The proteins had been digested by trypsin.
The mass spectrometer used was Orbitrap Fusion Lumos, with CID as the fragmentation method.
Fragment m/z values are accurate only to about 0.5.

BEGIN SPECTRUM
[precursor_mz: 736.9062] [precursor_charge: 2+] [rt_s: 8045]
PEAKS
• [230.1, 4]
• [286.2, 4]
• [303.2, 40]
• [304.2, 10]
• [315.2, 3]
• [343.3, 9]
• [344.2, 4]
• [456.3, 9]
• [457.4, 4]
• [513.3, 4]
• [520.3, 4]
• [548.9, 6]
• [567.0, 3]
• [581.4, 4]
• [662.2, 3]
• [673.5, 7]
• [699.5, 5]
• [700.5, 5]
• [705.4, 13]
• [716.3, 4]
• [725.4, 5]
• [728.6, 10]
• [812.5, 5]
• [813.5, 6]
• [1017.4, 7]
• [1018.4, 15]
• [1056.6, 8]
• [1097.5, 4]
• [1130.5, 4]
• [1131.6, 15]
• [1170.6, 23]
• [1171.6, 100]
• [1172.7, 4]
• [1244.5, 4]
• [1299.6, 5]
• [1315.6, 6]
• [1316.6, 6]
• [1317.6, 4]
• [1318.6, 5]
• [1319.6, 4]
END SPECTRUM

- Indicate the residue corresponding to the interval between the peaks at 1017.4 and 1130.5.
  The gap equals 113.1 and corresponds to leucine or isoleucine (L/I), which has a residue mass of 113.1.

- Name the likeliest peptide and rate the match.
  (tmt)-LIGWLNEDQR - 0.99

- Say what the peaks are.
  303.2  y2 +QR
1017.4  y8
1130.5  y9 +I
343.3  b1 +(tmt)-L
456.3  b2 +I
513.3  b3 +G
699.5  b4 +W
812.5  b5 +L
1170.6  b8 +NED
286.2  y2-NH3
315.2  a1
457.4  b2 isotope

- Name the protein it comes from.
  E3 ubiquitin-protein ligase listerin (LTN1, O94822), residues 666 to 675.

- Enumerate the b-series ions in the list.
  b1, b2, b3, b4, b5 and b8.

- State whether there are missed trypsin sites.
  There are none.